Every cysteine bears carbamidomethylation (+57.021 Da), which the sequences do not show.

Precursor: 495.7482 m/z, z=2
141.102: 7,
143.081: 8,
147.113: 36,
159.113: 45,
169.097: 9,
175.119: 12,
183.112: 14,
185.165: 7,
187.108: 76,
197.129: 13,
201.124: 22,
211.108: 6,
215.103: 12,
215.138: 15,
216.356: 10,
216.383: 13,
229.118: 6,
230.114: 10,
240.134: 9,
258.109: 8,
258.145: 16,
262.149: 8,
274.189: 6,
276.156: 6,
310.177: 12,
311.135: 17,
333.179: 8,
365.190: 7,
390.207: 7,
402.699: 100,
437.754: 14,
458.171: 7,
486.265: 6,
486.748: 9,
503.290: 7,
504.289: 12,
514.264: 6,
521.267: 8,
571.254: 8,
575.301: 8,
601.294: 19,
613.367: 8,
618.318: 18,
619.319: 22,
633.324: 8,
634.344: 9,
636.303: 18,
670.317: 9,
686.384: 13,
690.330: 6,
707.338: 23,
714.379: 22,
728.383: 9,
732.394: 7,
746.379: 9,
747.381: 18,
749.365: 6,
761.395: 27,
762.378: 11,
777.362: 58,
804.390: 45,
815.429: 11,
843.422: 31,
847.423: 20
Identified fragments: 147.113: y1, 636.303: y5, 707.338: y6, 804.390: y7, 402.699: y7++, 187.108: b2, 169.097: b2-H2O, 159.113: a2, 486.748: parent-H2O++, 458.171: int. PACE, 571.254: int. PACEI
Putative peptide: SVPACEISK
Probability: 0.90
PTMs: only the fixed ones | Elemental formula: C41H71N11O15S | Calculated monoisotopic mass: 989.4852 Da | Matched intensity: 36% | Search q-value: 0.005 | From protein: Small ribosomal subunit protein mS31 (MRPS31, P82925) | Protein positions: 65-73 | Taxon: Bos taurus | Measured neutral mass: 989.482 Da | Stretches of unproven order: S1-V2, C5-S8

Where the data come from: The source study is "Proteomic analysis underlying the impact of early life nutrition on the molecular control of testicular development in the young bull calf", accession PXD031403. Biological source: Bos taurus. Experimental condition: material: testes parenchyma. The digest was prepared with trypsin. Instrument: Q Exactive, HCD.